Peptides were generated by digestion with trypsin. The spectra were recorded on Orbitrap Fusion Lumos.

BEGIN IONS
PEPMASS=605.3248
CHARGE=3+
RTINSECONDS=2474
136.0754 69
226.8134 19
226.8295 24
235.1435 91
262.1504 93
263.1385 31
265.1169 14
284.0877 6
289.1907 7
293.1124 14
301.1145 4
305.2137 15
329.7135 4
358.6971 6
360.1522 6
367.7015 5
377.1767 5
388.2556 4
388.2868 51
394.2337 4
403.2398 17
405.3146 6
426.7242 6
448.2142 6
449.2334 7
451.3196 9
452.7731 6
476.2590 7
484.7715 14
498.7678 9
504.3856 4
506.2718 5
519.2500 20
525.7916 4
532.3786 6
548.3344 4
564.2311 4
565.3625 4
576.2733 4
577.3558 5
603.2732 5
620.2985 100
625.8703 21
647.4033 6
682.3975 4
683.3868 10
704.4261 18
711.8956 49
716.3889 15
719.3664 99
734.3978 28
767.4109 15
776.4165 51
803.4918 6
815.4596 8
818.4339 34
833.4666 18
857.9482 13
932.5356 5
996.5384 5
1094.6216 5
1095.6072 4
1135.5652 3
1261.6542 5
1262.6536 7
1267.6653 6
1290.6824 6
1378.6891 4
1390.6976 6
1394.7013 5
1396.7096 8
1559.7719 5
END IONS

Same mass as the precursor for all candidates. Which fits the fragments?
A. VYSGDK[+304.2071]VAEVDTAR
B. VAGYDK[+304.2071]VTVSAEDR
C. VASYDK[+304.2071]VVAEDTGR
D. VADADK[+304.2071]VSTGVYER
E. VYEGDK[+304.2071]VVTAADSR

Select E (VYEGDK[+304.2071]VVTAADSR). Counting the matched b and y ions gives 4 for A, 1 for B, 3 for C, 1 for D and 17 for E.

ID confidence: 0.99
Identified fragments:
y6	620.2985
y7	719.3664
y2	262.1504
a2	235.1435
Y immonium	136.0754
y12++	776.4165
y11++	711.8956
y8	818.4339
b2	263.1385
internal EGDK[+304.2071]	734.3978
y9++	625.8703
y5	519.2500
internal GDK[+304.2071]V	704.4261
y12-H2O++	767.4109
cleaved tag	305.2137
internal YE-CO	265.1169
internal YE	293.1124
y13++	857.9482
y10++	683.3868
b6++	498.7678
y4	448.2142
y3-NH3	360.1522
internal K[+304.2071]V	532.3786
internal DK[+304.2071]V	647.4033
y3	377.1767
b6	996.5384
y6-NH3	603.2732
internal K[+304.2071]V-CO	504.3856
b7	1095.6072
internal DK[+304.2071]	548.3344
b5	564.2311